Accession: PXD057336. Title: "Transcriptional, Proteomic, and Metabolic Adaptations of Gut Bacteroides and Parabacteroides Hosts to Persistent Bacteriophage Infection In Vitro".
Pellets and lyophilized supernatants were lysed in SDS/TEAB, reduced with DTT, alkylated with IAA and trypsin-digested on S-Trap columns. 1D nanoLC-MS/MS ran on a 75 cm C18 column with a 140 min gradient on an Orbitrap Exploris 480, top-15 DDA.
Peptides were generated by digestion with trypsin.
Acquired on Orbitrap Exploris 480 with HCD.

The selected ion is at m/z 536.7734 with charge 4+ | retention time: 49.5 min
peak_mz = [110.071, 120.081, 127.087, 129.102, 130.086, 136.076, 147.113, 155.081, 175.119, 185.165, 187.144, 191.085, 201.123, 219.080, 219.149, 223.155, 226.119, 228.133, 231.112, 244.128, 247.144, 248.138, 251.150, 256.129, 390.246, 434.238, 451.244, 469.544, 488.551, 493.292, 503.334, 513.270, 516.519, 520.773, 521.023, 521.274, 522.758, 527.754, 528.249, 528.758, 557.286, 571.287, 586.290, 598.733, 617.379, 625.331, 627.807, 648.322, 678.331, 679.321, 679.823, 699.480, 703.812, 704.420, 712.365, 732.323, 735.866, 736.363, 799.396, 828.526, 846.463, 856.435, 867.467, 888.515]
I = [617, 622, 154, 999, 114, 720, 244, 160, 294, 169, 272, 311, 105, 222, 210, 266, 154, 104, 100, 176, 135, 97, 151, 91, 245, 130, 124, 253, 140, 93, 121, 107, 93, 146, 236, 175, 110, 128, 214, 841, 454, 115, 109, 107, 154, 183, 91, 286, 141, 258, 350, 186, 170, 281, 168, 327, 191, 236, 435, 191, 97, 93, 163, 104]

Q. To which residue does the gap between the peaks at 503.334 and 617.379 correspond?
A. A difference of 114.045 is observed; it matches asparagine (N), residue mass 114.043.

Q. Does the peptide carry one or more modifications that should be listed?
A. Modified: yes (oxidation on M1).

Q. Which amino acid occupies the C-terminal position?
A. R (arginine).

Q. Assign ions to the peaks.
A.
136.076 imm. Y
155.081 b2-CH4SO
175.119 y1
191.085 a2
219.080 b2
256.129 b3-CH4SO
390.246 y3
434.238 y7++
503.334 y4
513.270 y9++
520.773 parent-CH4SO++++
521.023 parent-CH4SO++++ M+1
521.274 parent-CH4SO++++ M+2
571.287 y15+++
617.379 y5
627.807 y11++
678.331 y12++
856.435 y15++
867.467 y7

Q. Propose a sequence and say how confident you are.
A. M[Oxidation]ATIDKLTNDGTYSNLSKR (prob. 0.99)